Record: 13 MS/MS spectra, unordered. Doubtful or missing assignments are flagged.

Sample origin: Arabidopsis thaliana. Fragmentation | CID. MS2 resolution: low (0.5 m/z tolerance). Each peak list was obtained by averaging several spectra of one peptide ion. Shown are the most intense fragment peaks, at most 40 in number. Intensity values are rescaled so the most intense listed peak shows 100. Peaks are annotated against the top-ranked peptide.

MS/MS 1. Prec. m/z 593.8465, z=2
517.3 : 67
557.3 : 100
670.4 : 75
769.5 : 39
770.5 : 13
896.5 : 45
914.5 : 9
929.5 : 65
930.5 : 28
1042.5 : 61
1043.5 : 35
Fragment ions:
- 557.3: y3
- 670.4: y4
- 769.5: y5
- 929.5: y6
- 517.3: b3
- 896.5: b6
- 770.5: y5 isotope
- 930.5: y6 isotope
Matches: {"[+144.1021]-LC[+57.0215]VLHEK[+144.1021]": 0.99}
Modifications: an iTRAQ 4-plex tag on the N-terminus, carbamidomethylation on C2 and an iTRAQ 4-plex tag on K7 | Monoisotopic mass: 1185.6783 Da

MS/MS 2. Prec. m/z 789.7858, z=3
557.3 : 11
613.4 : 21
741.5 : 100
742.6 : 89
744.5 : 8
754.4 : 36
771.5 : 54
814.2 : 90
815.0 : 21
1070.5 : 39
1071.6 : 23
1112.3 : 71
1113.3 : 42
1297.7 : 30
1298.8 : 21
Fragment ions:
- 771.5: y6
- 1070.5: y8
- 814.2: y13++
- 741.5: b5
- 1297.7: b10
- 754.4: y6-NH3
- 1071.6: y8 isotope
- 1298.8: b10 isotope
Matches: {"[+144.1021]-QILIEPIFAQWIQSAHGK[+144.1021]": 0.60, "other": 0.40}

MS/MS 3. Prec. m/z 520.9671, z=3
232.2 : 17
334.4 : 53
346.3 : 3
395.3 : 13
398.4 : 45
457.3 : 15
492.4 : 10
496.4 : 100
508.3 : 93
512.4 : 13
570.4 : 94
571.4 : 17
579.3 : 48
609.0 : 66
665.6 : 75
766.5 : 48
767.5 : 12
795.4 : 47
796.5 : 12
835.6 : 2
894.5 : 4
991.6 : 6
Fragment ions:
- 232.2: y2
- 508.3: y4
- 579.3: y5
- 795.4: y7
- 398.4: y7++
- 894.5: y8
- 991.6: y9
- 496.4: y9++
- 457.3: b3
- 570.4: b4
- 334.4: b5++
- 766.5: b6
- 609.0: b10++
- 665.6: b11++
- 835.6: b7-H2O
- 571.4: b4 isotope
- 767.5: b6 isotope
- 796.5: y7 isotope
Matches: {"[+144.1021]-IAQIPVSEAYLGR": 0.99}
Modifications: an iTRAQ 4-plex tag on the N-terminus | Monoisotopic mass: 1559.8793 Da

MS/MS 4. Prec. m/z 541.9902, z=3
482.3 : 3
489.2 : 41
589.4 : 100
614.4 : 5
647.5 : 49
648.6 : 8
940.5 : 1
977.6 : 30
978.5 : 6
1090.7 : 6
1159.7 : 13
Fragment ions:
- 647.5: y5
- 614.4: b5
- 977.6: b8
- 489.2: b8++
- 1090.7: b9
- 589.4: b10++
- 1159.7: b10-H2O
- 648.6: y5 isotope
- 978.5: b8 isotope
Matches: {"[+144.1021]-GLGLEYTVISVGK[+144.1021]": 0.90}
Modifications: an iTRAQ 4-plex tag on the N-terminus and an iTRAQ 4-plex tag on K13 | Monoisotopic mass: 1622.9487 Da

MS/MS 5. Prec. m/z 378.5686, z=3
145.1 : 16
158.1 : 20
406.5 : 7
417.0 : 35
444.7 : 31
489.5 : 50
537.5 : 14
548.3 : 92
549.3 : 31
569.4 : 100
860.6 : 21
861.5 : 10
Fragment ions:
- 569.4: y5
- 444.7: y7++
- 860.6: b6
- 158.1: y1-NH3
- 548.3: b3-NH3
- 537.5: a3
- 549.3: b3-NH3 isotope
- 861.5: b6 isotope
Matches: {"[+144.1021]-TRYPVVVR": 0.90}
Modifications: an iTRAQ 4-plex tag on the N-terminus | Monoisotopic mass: 1132.6839 Da

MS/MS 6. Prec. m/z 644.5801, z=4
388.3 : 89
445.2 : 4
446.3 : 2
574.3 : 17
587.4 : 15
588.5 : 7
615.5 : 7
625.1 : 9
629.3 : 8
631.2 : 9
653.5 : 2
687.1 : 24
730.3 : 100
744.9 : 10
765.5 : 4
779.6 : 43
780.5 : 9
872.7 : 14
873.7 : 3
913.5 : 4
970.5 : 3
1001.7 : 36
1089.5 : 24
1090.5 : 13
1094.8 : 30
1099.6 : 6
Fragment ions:
- 388.3: y2
- 574.3: y4
- 445.2: y7++
- 587.4: b4
- 1089.5: b8
- 779.6: b11++
- 872.7: b13++
- 1001.7: b15++
- 1094.8: b17++
- 588.5: b4 isotope
- 1090.5: b8 isotope
Matches: {"[+144.1021]-TIEVEEDEPVK[+144.1021]EGEEGEPK[+144.1021]": 0.90}
Modifications: an iTRAQ 4-plex tag on the N-terminus, an iTRAQ 4-plex tag on K11 and an iTRAQ 4-plex tag on K19 | Monoisotopic mass: 2574.2914 Da

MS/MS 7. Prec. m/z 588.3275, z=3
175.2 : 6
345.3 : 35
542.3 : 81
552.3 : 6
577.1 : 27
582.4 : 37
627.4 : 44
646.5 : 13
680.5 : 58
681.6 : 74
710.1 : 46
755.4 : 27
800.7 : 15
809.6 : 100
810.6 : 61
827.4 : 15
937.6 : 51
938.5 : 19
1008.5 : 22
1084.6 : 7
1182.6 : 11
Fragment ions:
- 175.2: y1
- 345.3: y3
- 680.5: y6
- 809.6: y7
- 937.6: y8
- 1008.5: y9
- 681.6: y12++
- 627.4: b5
- 755.4: b6
- 542.3: b9++
- 1182.6: b10
- 710.1: b12++
- 582.4: precursor-H2O+++
- 810.6: y7 isotope
- 938.5: y8 isotope
Matches: {"[+144.1021]-VASPQQAQEVHVAVR": 0.99}
Modifications: an iTRAQ 4-plex tag on the N-terminus | Monoisotopic mass: 1761.9608 Da

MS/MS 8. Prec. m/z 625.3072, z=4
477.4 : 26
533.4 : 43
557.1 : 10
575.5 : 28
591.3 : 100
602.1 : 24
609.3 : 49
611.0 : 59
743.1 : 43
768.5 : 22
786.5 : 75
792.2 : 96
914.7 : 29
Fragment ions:
- 591.3: b4
- 533.4: b7++
- 914.7: b14++
- 792.2: b12-H2O++
Matches: {"[+144.1021]-TDDDK[+144.1021]MATYLASLNHEETR": 0.60, "other": 0.40}

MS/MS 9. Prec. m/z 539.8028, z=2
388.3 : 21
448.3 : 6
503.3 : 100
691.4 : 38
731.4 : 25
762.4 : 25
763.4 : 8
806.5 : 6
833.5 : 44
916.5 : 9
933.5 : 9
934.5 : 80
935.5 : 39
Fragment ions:
- 691.4: y5
- 762.4: y6
- 833.5: y7
- 388.3: b3
- 503.3: b4
- 731.4: b6
- 763.4: y6 isotope
Matches: {"[+144.1021]-TAADEVGK[+144.1021]": 0.99}
Modifications: an iTRAQ 4-plex tag on the N-terminus and an iTRAQ 4-plex tag on K8 | Monoisotopic mass: 1077.5910 Da

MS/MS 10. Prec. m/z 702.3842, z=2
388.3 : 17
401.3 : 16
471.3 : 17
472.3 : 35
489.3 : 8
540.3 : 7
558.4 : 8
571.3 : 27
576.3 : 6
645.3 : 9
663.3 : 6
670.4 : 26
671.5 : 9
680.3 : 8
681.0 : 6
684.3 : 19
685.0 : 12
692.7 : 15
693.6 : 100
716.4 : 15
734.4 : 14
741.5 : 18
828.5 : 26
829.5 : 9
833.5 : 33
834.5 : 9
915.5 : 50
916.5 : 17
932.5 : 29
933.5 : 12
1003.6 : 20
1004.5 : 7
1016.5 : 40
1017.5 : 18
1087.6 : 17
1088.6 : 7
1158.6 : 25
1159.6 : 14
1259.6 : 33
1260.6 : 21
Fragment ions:
- 401.3: y3
- 472.3: y4
- 571.3: y5
- 670.4: y6
- 741.5: y7
- 828.5: y8
- 915.5: y9
- 1016.5: y10
- 1087.6: y11
- 1158.6: y12
- 388.3: b3
- 489.3: b4
- 576.3: b5
- 663.3: b6
- 734.4: b7
- 833.5: b8
- 932.5: b9
- 1003.6: b10
- 471.3: b4-H2O
- 558.4: b5-H2O
- 645.3: b6-H2O
- 716.4: b7-H2O
- 693.6: precursor-H2O++
- 671.5: y6 isotope
- 829.5: y8 isotope
- 834.5: b8 isotope
- 916.5: y9 isotope
- 933.5: b9 isotope
- 1004.5: b10 isotope
- 1017.5: y10 isotope
- 1088.6: y11 isotope
- 1159.6: y12 isotope
Matches: {"[+144.1021]-TAATSSAVVAPER": 0.99}
Modifications: an iTRAQ 4-plex tag on the N-terminus | Monoisotopic mass: 1402.7538 Da

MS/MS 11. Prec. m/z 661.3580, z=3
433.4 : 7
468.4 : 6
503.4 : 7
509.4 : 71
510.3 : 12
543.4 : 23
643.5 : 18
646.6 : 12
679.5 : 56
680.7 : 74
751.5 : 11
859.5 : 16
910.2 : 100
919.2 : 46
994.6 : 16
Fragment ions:
- 509.4: y3
- 679.5: y5
- 994.6: y8
- 859.5: b5
- 543.4: b7++
- 680.7: b10++
- 643.5: b9-H2O++
- 510.3: y3 isotope
Matches: {"[+144.1021]-K[+144.1021]PDDDEPFAGLAFK[+144.1021]": 0.90}
Modifications: an iTRAQ 4-plex tag on the N-terminus, an iTRAQ 4-plex tag on K1 and an iTRAQ 4-plex tag on K14 | Monoisotopic mass: 1981.0522 Da

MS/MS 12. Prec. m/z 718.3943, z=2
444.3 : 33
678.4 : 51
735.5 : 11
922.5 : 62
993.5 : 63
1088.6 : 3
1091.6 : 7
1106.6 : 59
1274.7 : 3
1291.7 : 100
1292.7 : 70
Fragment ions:
- 444.3: b2
- 678.4: b4
- 735.5: b5
- 1088.6: y10-NH3
Matches: {"[+144.1021]-WLAYGEIINGR": 0.90}
Modifications: an iTRAQ 4-plex tag on the N-terminus | Monoisotopic mass: 1434.7741 Da

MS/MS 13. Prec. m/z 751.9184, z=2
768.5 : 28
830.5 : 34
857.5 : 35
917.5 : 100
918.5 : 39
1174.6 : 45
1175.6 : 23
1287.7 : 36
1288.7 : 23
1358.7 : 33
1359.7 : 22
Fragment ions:
- 830.5: y8
- 917.5: y9
- 1174.6: y11
- 1287.7: y12
- 857.5: b7
- 768.5: b6-H2O
- 918.5: y9 isotope
- 1175.6: y11 isotope
- 1288.7: y12 isotope
Matches: {"[+144.1021]-ALQESLASELAAR": 0.90}
Modifications: an iTRAQ 4-plex tag on the N-terminus | Monoisotopic mass: 1501.8222 Da